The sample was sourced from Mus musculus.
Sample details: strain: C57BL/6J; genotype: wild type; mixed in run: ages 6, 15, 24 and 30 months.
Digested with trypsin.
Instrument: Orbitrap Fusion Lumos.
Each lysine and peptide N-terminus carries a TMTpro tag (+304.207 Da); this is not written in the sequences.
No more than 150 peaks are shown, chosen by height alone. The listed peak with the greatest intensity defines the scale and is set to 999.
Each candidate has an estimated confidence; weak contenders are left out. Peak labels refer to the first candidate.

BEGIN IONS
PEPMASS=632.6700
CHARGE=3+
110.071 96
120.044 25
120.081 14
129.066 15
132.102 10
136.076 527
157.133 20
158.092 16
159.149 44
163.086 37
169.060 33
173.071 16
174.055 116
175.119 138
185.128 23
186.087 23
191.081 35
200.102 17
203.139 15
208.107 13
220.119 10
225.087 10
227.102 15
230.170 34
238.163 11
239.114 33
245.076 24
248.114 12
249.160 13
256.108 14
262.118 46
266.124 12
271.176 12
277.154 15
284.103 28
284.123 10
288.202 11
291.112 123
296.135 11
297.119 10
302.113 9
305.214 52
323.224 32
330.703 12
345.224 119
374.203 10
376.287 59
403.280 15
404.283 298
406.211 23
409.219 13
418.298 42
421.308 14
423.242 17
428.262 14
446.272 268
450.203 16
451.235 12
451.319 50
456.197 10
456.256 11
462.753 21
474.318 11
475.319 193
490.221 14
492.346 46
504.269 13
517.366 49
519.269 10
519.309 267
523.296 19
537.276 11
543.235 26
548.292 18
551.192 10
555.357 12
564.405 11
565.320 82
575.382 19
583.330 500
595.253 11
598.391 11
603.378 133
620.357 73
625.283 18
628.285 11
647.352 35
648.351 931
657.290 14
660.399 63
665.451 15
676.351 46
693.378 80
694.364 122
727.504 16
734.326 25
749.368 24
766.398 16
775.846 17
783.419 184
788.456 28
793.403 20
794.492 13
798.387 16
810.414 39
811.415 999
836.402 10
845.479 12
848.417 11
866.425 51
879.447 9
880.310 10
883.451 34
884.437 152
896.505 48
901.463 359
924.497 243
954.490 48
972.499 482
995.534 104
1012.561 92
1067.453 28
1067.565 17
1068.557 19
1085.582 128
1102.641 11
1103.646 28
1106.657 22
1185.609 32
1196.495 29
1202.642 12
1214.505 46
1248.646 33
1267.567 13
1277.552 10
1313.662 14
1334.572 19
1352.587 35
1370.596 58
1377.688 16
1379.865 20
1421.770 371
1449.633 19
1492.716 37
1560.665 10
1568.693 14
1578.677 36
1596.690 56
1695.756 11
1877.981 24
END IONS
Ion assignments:
- 175.119: y1+
- 288.202: y2+
- 345.224: y3+
- 446.272: y4+
- 583.330: y5+
- 901.463: y7+
- 451.235: y7++
- 972.499: y8+
- 1085.582: y9+
- 1248.646: y10+
- 1377.688: y11+
- 1492.716: y12+
- 404.283: b1+
- 519.309: b2+
- 648.351: b3+
- 811.415: b4+
- 924.497: b5+
- 995.534: b6+
- 1185.609: b7+
- 1313.662: b8+
- 158.092: y1-NH3+
- 271.176: y2-NH3+
- 428.262: y4-H2O+
- 565.320: y5-H2O+
- 693.378: y6-H2O+
- 694.364: y6-NH3+
- 883.451: y7-H2O+
- 884.437: y7-NH3+
- 954.490: y8-H2O+
- 1067.565: y9-H2O+
- 1068.557: y9-NH3+
- 793.403: b4-H2O+
- 376.287: a1+
- 620.357: a3+
- 783.419: a4+
- 896.505: a5+
- 157.133: internal LA-CO
- 185.128: internal LA
- 239.114: internal HT
- 245.076: internal DE
- 249.160: internal YL-CO
- 262.118: internal AW[Trp->Kynurenin]
- 266.124: internal QH
- 277.154: internal YL
- 296.135: internal HTG
- 409.219: internal HTGL
- 456.197: internal W[Trp->Kynurenin]QH
- 110.071: H immonium
- 136.076: Y immonium
- 305.214: whole tag
Likeliest peptide: VDEYLAW[Trp->Kynurenin]QHTGLR, very likely, 90%
Modified residues: oxidation to kynurenine on W7
Chemical formula: C79[13C]7H131N21[15N]2O25
Error: +1.0 ppm
Intensity explained: 69%
Bonds covered: 12 of 12
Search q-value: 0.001
Source protein: Glutathione S-transferase theta-1 (Gstt1, Q64471)
Precursor neutral mass: 1894.988 Da